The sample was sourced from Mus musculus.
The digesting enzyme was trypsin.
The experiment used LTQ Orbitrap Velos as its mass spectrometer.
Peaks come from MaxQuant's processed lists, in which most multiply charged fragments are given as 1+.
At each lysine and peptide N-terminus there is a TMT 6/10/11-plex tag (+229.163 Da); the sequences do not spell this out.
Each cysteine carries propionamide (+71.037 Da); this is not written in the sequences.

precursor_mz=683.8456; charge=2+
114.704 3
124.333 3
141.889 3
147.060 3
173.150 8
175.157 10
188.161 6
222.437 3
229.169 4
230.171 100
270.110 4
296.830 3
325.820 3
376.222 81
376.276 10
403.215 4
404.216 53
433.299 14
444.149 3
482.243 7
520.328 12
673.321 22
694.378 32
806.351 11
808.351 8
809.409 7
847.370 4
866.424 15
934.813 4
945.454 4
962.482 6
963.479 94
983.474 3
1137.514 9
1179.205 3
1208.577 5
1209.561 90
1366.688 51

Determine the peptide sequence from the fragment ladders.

The precursor ion (m/z 683.8456, charge 2+) has a neutral mass of 1365.677 Da.

y-ion ladder, read starting at the C-terminus, from H2O plus a proton (19.018):
y1 376.276: +357.258 = K(+229.16)
y2 433.299: +57.023 = G
y3 520.328: +87.029 = S
y4 694.378: +174.050 = C(+71.04)
y5 809.409: +115.031 = D
y6 866.424: +57.015 = G
y7 963.479: +97.055 = P
Subtract the last y ion from the whole peptide (MH+): 403.20 = C(+71.04) with the terminal +229.16

b ions in order from the N-terminus, measured from a proton (1.007):
b1 404.216: +403.209 = C(+71.04) with the terminal +229.16
b? 673.321: +269.105 = an unread stretch
b? 847.370: +174.049 = C(+71.04)
What remains between the final b ion and the whole peptide (MH+, less water)? 501.30 = an unread stretch

This spectrum was matched to CPGDCSGK, which has a computed mass of 1365.679 Da.

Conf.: 99%
Fragment annotation: 230.17 -> intact tag, 963.48 -> y_7, 376.22 -> a_1, 404.22 -> b_1, 1366.69 -> prec, 694.38 -> y_4, 673.32 -> b_4, 866.42 -> y_6, 433.30 -> y_2, 520.33 -> y_3, 376.28 -> y_1, 482.24 -> y_7(2+), 809.41 -> y_5, 945.45 -> y_7-H2O, 847.37 -> b_5, 270.11 -> int PGD